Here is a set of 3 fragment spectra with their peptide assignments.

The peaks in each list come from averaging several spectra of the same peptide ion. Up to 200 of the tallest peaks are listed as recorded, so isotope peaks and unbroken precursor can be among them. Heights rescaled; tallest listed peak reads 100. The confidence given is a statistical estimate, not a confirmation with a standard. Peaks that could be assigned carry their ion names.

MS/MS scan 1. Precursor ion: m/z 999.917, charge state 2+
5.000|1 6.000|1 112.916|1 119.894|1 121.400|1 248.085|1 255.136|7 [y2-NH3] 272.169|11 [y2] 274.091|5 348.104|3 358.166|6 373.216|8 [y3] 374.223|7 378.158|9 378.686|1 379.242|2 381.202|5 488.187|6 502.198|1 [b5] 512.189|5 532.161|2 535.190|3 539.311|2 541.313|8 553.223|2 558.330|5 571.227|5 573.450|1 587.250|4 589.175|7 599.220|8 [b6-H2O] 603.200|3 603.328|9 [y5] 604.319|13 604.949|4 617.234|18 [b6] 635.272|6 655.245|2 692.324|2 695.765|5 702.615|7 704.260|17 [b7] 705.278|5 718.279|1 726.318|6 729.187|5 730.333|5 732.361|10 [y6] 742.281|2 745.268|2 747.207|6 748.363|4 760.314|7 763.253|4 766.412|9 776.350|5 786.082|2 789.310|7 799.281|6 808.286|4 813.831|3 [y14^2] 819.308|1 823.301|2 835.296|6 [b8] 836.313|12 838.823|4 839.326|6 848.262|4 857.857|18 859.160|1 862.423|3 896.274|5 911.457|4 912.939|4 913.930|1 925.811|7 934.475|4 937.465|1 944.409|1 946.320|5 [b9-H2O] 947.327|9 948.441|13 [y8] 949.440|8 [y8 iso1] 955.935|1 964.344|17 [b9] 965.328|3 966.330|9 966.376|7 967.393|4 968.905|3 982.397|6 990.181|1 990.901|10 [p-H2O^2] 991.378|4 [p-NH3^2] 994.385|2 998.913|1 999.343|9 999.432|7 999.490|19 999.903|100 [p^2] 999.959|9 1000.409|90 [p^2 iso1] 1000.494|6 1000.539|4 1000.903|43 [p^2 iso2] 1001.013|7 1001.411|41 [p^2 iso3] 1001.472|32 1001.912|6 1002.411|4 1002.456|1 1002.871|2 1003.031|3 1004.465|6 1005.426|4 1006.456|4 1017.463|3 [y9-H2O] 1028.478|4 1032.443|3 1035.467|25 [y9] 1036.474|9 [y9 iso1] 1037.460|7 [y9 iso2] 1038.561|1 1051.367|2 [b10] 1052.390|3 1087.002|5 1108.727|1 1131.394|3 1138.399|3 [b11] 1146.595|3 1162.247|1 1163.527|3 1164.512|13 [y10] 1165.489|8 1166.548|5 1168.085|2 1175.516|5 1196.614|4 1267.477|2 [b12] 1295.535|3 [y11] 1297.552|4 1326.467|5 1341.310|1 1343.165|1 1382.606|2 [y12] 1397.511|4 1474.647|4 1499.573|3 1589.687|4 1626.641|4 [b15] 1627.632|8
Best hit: VDASEDSMESSEEMVTPR, very strong
Modifications: none; Stretches of unproven order: V1-S4, M14-V15, P17-R18

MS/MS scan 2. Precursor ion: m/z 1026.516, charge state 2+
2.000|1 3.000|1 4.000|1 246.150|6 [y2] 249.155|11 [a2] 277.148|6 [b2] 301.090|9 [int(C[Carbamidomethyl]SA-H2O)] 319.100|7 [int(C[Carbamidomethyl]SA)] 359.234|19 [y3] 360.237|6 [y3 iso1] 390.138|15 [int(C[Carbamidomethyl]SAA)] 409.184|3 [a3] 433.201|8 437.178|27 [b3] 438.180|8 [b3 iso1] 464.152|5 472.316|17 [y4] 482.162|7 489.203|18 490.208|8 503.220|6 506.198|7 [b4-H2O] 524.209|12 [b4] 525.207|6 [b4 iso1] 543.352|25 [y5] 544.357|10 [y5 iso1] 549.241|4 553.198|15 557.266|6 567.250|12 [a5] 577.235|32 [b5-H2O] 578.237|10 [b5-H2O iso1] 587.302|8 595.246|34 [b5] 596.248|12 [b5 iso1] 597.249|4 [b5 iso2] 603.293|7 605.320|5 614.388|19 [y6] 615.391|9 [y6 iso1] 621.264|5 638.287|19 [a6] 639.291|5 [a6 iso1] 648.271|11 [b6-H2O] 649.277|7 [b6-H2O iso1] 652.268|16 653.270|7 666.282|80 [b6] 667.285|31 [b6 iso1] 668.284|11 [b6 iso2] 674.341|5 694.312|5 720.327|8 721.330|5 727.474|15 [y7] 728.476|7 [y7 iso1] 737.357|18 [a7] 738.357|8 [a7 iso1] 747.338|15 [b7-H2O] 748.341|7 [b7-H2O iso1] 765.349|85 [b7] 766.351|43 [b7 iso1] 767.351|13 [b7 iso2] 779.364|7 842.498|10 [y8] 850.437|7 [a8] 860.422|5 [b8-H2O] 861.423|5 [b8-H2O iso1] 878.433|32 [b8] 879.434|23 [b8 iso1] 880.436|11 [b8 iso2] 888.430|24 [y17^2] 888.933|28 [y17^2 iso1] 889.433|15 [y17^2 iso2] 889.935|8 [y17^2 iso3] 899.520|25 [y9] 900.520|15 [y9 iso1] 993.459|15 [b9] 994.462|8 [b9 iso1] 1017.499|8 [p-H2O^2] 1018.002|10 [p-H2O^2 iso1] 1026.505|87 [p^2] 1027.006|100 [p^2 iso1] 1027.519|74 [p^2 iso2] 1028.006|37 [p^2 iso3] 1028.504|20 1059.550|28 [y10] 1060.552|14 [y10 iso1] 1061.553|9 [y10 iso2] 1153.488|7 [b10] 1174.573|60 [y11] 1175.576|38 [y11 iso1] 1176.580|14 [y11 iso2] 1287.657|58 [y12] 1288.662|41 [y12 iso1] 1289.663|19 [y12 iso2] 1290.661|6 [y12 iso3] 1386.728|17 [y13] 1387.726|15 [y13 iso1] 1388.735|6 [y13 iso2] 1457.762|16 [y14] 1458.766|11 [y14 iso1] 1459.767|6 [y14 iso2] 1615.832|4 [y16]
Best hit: YIC[Carbamidomethyl]SAAVLDC[Carbamidomethyl]GDLAALLAR, very strong
Modifications: carbamidomethylation on C3 and carbamidomethylation on C10; Stretches of unproven order: Y1-I2, A18-R19

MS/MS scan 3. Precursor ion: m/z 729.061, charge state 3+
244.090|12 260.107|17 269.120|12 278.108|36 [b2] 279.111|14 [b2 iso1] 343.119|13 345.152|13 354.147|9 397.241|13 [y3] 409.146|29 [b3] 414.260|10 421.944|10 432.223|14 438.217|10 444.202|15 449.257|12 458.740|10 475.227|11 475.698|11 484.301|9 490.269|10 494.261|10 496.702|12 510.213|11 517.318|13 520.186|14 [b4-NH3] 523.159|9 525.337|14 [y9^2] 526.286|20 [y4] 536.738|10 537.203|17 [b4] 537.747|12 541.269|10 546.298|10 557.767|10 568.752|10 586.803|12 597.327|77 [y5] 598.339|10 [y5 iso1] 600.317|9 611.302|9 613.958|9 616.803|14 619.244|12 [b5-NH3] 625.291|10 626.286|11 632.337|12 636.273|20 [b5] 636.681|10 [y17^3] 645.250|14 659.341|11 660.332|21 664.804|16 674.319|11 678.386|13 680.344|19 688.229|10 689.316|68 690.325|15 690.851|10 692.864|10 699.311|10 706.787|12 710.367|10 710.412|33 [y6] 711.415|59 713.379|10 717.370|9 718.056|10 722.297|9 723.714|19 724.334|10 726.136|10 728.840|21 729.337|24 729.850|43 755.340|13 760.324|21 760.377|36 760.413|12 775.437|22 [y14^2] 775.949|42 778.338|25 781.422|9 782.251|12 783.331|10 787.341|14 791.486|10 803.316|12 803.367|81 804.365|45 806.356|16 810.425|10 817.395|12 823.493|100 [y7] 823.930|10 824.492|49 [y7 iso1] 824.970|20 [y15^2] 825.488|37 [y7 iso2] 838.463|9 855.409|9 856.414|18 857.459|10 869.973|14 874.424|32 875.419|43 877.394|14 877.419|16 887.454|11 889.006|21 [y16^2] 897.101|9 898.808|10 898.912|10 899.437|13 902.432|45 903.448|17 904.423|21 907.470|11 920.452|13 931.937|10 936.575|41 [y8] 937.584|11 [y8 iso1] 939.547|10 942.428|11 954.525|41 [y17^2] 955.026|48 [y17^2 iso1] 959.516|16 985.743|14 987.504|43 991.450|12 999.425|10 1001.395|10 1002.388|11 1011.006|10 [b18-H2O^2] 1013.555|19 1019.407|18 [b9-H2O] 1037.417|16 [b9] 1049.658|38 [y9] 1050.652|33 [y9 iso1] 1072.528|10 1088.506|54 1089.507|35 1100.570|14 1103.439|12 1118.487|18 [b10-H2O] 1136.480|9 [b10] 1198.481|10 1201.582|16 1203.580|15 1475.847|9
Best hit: YNMQVENASVLLLLAEIHK, very strong
Modifications: none; Stretches of unproven order: Y1-N2, E6-S9, I17-K19

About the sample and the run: The analysed material came from Zea mays. The technique used to fragment the peptides was CID.